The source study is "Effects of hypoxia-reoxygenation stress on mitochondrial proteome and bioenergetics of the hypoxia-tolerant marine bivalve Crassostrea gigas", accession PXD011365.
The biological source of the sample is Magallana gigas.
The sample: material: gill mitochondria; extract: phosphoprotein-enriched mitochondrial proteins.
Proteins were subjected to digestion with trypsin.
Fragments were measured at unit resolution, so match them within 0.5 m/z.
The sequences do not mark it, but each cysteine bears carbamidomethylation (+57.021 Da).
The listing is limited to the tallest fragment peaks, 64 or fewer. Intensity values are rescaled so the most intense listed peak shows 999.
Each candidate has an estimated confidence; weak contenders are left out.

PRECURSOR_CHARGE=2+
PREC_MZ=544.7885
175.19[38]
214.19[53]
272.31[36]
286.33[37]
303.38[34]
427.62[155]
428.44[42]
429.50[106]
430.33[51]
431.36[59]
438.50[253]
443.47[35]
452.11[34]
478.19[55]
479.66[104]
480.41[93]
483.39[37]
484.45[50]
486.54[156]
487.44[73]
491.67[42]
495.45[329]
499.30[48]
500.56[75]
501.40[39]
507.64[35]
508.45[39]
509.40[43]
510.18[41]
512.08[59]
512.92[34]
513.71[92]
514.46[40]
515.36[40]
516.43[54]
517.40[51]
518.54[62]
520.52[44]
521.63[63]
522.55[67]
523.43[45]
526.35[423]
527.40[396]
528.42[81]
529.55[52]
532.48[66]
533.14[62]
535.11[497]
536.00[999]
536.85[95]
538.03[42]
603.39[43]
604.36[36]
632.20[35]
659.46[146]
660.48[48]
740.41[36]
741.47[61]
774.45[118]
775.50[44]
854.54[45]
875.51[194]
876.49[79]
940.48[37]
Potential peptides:
- VNTDDLQKR (confidence 0.99)
Explained intensity: 41%; Cleavages seen: 7 of 8; Order taken from the database: D5-L6
Ions assigned:
175.19 → y1
214.19 → b2
303.38 → y2
429.50 → y7-H2O++
431.36 → y3
438.50 → y7++
486.54 → y8-H2O++
495.45 → y8++
536.00 → precursor-H2O++
659.46 → y5
660.48 → y5 13C
774.45 → y6
775.50 → y6 13C
875.51 → y7
876.49 → y7 13C